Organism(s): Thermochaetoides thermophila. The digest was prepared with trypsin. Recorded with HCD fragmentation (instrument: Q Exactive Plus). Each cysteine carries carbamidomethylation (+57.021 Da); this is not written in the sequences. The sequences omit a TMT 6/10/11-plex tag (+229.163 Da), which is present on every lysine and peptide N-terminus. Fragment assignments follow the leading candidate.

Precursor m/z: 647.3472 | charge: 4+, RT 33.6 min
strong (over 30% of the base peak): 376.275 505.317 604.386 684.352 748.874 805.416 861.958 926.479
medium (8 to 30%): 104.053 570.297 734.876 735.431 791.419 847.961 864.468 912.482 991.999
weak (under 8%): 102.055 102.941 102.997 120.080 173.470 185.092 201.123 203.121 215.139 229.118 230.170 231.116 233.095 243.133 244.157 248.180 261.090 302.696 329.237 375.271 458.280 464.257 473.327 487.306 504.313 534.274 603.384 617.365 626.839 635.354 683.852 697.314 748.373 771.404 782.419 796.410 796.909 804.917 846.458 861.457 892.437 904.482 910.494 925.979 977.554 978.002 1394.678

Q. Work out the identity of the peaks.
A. 376.275 = y1 +K | 505.317 = y2 +E | 604.386 = y3 +V | 302.696 = y3²⁺ | 735.431 = y4 +M | 864.468 = y5 +E | 977.554 = y6 +I | 329.237 = b1 +V | 458.280 = b2 +E | 771.404 = b5 +PSE | 464.257 = b6²⁺ +R | 570.297 = b8²⁺ +PD | 626.839 = b9²⁺ +I | 684.352 = b10²⁺ +D | 748.874 = b11²⁺ +E | 805.416 = b12²⁺ +L | 861.958 = b13²⁺ +I | 926.479 = b14²⁺ +E | 991.999 = b15²⁺ +M | 487.306 = y2-H2O | 244.157 = y2-H2O²⁺ | 846.458 = y5-H2O | 796.410 = b12-H2O²⁺ | 796.909 = b12-NH3²⁺ | 185.092 = internal PS | 201.123 = internal DI-CO | 203.121 = internal MV-CO | 215.139 = internal EL-CO | 229.118 = internal DI | 231.116 = internal MV | 233.095 = internal EM-CO | 243.133 = internal EL | 261.090 = internal EM | 102.055 = Imm-E | 104.053 = Imm-M | 230.170 = tag ion

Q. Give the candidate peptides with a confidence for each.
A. VEPSERPDIDELIEMVEK
Estimated probability: 99%